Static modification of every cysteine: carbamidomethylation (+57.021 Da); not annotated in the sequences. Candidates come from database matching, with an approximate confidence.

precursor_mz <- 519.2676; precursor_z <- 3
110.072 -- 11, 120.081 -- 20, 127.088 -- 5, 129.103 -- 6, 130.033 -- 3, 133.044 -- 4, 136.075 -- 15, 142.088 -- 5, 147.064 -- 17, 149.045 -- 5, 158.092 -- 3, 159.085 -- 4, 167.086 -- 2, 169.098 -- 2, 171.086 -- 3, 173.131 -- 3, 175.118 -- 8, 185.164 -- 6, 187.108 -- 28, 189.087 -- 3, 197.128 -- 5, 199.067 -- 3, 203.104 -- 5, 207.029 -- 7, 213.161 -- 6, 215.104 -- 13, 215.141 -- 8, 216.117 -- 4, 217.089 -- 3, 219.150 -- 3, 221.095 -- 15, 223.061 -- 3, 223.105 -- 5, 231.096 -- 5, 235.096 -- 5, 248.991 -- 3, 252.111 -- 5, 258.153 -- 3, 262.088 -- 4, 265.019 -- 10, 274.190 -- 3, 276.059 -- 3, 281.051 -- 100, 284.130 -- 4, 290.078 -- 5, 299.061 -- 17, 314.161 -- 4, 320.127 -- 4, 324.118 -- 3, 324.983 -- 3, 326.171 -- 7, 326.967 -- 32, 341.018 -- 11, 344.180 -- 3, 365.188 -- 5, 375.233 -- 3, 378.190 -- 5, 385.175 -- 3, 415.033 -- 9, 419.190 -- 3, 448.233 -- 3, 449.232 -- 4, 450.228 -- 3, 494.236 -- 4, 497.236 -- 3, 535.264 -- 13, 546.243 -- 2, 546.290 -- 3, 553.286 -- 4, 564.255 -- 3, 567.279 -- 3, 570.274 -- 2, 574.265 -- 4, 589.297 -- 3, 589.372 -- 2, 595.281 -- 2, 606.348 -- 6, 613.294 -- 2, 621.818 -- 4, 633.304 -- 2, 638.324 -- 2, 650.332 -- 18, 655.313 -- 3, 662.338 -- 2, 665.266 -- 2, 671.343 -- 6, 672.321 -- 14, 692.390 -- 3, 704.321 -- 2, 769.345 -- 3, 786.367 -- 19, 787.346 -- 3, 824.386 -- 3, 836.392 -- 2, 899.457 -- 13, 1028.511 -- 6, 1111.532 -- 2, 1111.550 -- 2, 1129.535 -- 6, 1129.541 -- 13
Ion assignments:
- 175.118: y(1)+ +R
- 274.190: y(2)+ +V
- 375.233: y(3)+ +T
- 535.264: y(4)+ +C
- 672.321: y(5)+ +H
- 786.367: y(6)+ +N
- 899.457: y(7)+ +L
- 450.228: y(7)++
- 1028.511: y(8)+ +E
- 1129.541: y(9)+ +T
- 621.818: y(10)++ +L
- 671.343: y(11)++ +V
- 215.104: b(2)+ +DV
- 158.092: y(1)-NH3+
- 769.345: y(6)-NH3+
- 385.175: y(6)-NH3++
- 1111.532: y(9)-H2O+
- 613.294: y(10)-NH3++
- 662.338: y(11)-H2O++
- 633.304: b(11)-NH3++
- 187.108: a(2)+
- 326.171: int(LTE-H2O)
- 344.180: int(LTE)
- 494.236: int(ELNH)
- 110.072: H immonium
- 133.044: C(cam) immonium
Possible identities:
  DVVLTELNHCTVR, probability 0.99
PTMs: only the fixed ones
Monoisotopic mass: 1554.7824 Da
Matched intensity: 28%
Backbone bonds with an ion: 11 of 12
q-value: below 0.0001
Protein match: C-CAP/cofactor C-like domain-containing protein (LOC100352928, G1TEU8)
Organism: Oryctolagus cuniculus
Precursor neutral mass: 1554.781 Da
Order not shown by the fragments: D1-V2

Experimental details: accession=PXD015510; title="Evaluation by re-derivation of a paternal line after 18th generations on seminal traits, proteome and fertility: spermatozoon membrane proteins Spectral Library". Derived from Oryctolagus cuniculus cuniculus. Conditions of this sample: strain: paternal line R; material: spermatozoa. Protein cleavage by trypsin. MS/MS acquired on TripleTOF 5600.